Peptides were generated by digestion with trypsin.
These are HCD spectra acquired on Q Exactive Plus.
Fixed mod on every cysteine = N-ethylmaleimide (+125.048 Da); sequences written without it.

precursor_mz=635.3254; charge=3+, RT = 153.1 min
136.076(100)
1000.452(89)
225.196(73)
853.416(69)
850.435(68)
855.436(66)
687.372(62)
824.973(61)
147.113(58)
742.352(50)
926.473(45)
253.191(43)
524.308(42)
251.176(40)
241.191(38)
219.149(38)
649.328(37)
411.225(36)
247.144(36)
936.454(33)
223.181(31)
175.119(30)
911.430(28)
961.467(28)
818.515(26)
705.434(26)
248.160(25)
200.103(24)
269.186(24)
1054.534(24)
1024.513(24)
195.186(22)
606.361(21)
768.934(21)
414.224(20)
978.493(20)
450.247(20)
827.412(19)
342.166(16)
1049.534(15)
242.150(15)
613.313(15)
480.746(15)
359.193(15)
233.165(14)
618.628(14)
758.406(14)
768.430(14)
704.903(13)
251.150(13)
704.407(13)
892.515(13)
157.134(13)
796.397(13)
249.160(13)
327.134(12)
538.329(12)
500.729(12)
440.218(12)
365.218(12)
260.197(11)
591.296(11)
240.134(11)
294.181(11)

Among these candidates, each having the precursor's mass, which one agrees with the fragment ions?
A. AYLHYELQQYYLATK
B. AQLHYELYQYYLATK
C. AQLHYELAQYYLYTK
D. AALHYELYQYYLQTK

C, namely AQLHYELAQYYLYTK. b and y ions matched to peaks: 3 for A, 10 for B, 16 for C and 3 for D.

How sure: 0.99
Fragment matches: 136.076 (immonium Y); 147.113 (y1); 200.103 (b2); 248.160 (y2); 411.225 (y3); 440.218 (internal YYL); 450.247 (b4); 480.746 (y7-H2O²⁺); 524.308 (y4); 613.313 (b5); 687.372 (y5); 742.352 (b6); 796.397 (y12²⁺); 850.435 (y6); 855.436 (b7); 926.473 (b8); 961.467 (y7-NH3); 978.493 (y7); 1049.534 (y8); 1054.534 (b9)